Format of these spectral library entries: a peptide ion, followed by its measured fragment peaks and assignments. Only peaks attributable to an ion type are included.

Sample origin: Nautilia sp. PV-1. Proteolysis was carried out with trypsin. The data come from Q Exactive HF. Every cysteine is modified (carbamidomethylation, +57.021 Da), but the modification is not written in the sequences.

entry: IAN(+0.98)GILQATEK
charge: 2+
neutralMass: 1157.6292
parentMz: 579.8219
peak_list:
- mz: 129.102
  int: 8
  annotation: "y1-H2O+"
- mz: 130.086
  int: 4
  annotation: "y1-NH3+"
- mz: 147.113
  int: 8
  annotation: "y1+"
- mz: 157.133
  int: 84
  annotation: "a2+"
- mz: 185.128
  int: 46
  annotation: "b2+"
- mz: 187.071
  int: 2
  annotation: "AN(+0.98) internal"
- mz: 199.180
  int: 4
  annotation: "IL-CO internal"
- mz: 200.102
  int: 2
  annotation: "QA internal"
- mz: 227.175
  int: 3
  annotation: "IL internal"
- mz: 242.149
  int: 9
  annotation: "LQ internal"
- mz: 244.092
  int: 5
  annotation: "AN(+0.98)G internal"
- mz: 258.144
  int: 12
  annotation: "y2-H2O+"
- mz: 276.154
  int: 5
  annotation: "y2+"
- mz: 286.139
  int: 18
  annotation: "N(+0.98)GI internal"
- mz: 313.186
  int: 5
  annotation: "LQA internal"
- mz: 329.181
  int: 12
  annotation: "a4+"
- mz: 339.165
  int: 4
  annotation: "b4-H2O+"
- mz: 345.195
  int: 4
  annotation: "y6++"
- mz: 357.176
  int: 9
  annotation: "b4+"
- mz: 377.202
  int: 16
  annotation: "y3+"
- mz: 399.222
  int: 8
  annotation: "N(+0.98)GIL internal"
- mz: 430.194
  int: 2
  annotation: "QATE internal"
- mz: 430.228
  int: 8
  annotation: "y4-H2O+"
- mz: 442.265
  int: 9
  annotation: "a5+"
- mz: 448.239
  int: 31
  annotation: "y4+"
- mz: 470.260
  int: 5
  annotation: "b5+"
- mz: 558.288
  int: 8
  annotation: "y5-H2O+"
- mz: 559.271
  int: 13
  annotation: "y5-NH3+"
- mz: 576.297
  int: 34
  annotation: "y5+"
- mz: 671.368
  int: 4
  annotation: "y6-H2O+"
- mz: 689.381
  int: 69
  annotation: "y6+"
- mz: 802.467
  int: 12
  annotation: "y7+"
- mz: 859.486
  int: 30
  annotation: "y8+"
- mz: 956.502
  int: 10
  annotation: "y9-H2O+"
- mz: 957.494
  int: 7
  annotation: "y9-NH3+"
- mz: 974.513
  int: 100
  annotation: "y9+"
- mz: 1027.539
  int: 8
  annotation: "y10-H2O+"
- mz: 1045.550
  int: 68
  annotation: "y10+"
Confidence: confident, 99%

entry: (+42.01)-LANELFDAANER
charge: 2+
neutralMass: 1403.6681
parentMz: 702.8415
peak_list:
- mz: 120.081
  int: 13
  annotation: "Imm-F"
- mz: 128.107
  int: 45
  annotation: "a1+"
- mz: 175.119
  int: 36
  annotation: "y1+"
- mz: 199.144
  int: 37
  annotation: "a2+"
- mz: 209.128
  int: 42
  annotation: "b2-H2O+"
- mz: 226.082
  int: 11
  annotation: "NE-H2O internal"
- mz: 227.138
  int: 16
  annotation: "b2+"
- mz: 244.092
  int: 33
  annotation: "NE internal"
- mz: 341.182
  int: 33
  annotation: "b3+"
- mz: 357.176
  int: 14
  annotation: "NEL internal"
- mz: 442.229
  int: 10
  annotation: "a4+"
- mz: 470.223
  int: 40
  annotation: "b4+"
- mz: 560.277
  int: 79
  annotation: "y5+"
- mz: 675.305
  int: 50
  annotation: "y6+"
- mz: 822.373
  int: 100
  annotation: "y7+"
- mz: 935.456
  int: 55
  annotation: "y8+"
- mz: 1064.495
  int: 14
  annotation: "y9+"
- mz: 1178.540
  int: 47
  annotation: "y10+"
- mz: 1249.589
  int: 11
  annotation: "y11+"
Confidence: probable, 85%